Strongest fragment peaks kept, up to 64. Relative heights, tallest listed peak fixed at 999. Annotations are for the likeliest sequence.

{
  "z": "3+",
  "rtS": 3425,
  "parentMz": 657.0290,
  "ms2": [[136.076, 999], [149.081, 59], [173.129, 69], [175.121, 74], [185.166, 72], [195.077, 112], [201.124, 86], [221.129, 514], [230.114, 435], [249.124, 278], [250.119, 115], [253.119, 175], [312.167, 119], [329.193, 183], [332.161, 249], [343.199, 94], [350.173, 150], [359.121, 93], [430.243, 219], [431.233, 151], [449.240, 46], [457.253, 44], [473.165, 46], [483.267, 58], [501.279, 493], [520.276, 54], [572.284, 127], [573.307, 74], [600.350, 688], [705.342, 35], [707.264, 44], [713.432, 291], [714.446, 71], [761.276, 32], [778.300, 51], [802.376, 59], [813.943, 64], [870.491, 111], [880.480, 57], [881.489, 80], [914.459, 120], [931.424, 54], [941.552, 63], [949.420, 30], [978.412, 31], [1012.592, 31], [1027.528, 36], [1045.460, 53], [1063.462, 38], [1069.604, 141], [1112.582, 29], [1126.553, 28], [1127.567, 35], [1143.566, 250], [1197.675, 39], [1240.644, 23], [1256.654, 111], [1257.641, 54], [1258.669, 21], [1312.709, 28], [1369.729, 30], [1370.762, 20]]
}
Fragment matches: 175.121 y1 +R | 329.193 y3 +PG | 430.243 y4 +T | 501.279 y5 +A | 600.350 y6 +V | 713.432 y7 +I | 941.552 y9 +DI | 1012.592 y10 +A | 1069.604 y11 +G | 1312.709 y13 +DK | 813.943 y16 2+ +SNL | 870.491 y17 2+ +L | 230.114 b2 +TQ | 343.199 b3 +L | 1143.566 b11 | 572.284 b11 2+ | 1256.654 b12 +I | 1369.729 b13 +I | 312.167 y3-NH3 | 483.267 y5-H2O | 1126.553 b11-NH3 | 173.129 LS-CO internal | 201.124 LS internal
Best match: TQLSNLDKGADIIVATPGR - firm, 99%
Modified residues: none
Formula: C84H145N25O29
Explained intensity: 47%
Taxon: Plasmodium falciparum
Stretches of unproven order: T1-Q2, S4-L6, D7-K8, P17-G18

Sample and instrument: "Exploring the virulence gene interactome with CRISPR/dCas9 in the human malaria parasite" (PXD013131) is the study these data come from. Biological source: Plasmodium falciparum 3D7. Sample details: strain: 3D7. Proteins were cut into peptides with trypsin. Spectra were acquired by HCD fragmentation; the instrument was Q Exactive HF-X.